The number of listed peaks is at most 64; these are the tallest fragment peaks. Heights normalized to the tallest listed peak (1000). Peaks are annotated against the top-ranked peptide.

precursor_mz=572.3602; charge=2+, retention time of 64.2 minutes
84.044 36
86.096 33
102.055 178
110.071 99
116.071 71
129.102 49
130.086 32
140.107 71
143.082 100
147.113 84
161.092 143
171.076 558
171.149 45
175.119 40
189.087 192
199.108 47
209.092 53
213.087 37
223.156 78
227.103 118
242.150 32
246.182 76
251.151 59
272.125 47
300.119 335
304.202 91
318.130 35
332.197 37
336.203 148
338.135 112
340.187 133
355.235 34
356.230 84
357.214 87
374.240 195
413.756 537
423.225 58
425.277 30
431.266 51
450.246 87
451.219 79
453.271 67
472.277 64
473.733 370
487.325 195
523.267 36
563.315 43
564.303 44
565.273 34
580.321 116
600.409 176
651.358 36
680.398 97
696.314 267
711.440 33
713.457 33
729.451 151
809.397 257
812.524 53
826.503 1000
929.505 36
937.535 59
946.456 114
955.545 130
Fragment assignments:
y1 +K	147.113
y4 +PID	472.277
y6 +IK	713.457
y7 +V	812.524
b2 +K(+56.03)F	332.197
b3 +V	431.266
y1-18	129.102
y1-17	130.086
y3-18	357.214
a2	304.202
immonium L/I	86.096
Leading candidate: K(+56.03)FVIKPIDK (prob. 40%); or none of these (prob. 60%)
Measured neutral mass: 1142.706 Da

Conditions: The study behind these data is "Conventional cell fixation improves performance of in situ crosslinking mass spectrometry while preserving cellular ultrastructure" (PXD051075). The study covers Escherichia coli and Homo sapiens. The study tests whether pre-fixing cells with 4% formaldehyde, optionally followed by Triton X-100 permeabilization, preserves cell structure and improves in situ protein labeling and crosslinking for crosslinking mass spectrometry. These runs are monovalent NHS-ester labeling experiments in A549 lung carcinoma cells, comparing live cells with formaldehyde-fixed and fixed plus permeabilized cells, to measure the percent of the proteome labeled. Experimental condition: strain: A549; material: cells; treatment: 4% formaldehyde fixation; dose: 1 mM labeling reagent; time: 30 min labeling; medium: Ham's F-12K with 10% FBS. Proteins were cut into peptides with trypsin. Instrument: Orbitrap Eclipse; fragmentation: HCD.